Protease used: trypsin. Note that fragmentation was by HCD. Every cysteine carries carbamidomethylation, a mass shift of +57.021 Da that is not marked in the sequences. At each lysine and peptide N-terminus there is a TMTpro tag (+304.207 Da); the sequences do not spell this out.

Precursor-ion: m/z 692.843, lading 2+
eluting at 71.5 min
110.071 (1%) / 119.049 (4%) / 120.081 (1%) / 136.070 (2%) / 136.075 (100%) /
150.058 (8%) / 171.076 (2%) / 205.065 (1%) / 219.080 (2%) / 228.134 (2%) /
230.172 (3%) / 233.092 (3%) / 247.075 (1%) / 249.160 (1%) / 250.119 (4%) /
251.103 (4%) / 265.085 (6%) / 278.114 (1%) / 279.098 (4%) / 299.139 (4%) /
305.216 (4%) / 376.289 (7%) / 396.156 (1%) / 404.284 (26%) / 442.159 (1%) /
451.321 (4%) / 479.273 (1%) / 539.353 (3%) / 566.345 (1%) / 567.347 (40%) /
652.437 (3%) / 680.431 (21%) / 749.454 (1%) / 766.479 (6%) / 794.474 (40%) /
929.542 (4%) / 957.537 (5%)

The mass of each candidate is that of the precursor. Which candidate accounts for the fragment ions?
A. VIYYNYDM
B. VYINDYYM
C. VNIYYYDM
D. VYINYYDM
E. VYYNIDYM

VYINYYDM, option D.

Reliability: near certain, 99%
Peaks accounted for: 136.075 imm Y, 150.058 y1, 228.134 int IN, 247.075 y2-H2O, 250.119 int NY-CO, 251.103 int YD-CO, 265.085 y2, 278.114 int NY, 279.098 int YD, 305.216 intact tag, 376.289 a1, 404.284 b1, 442.159 int YYD, 539.353 a2, 567.347 b2, 652.437 a3, 680.431 b3, 766.479 a4, 794.474 b4, 929.542 a5, 957.537 b5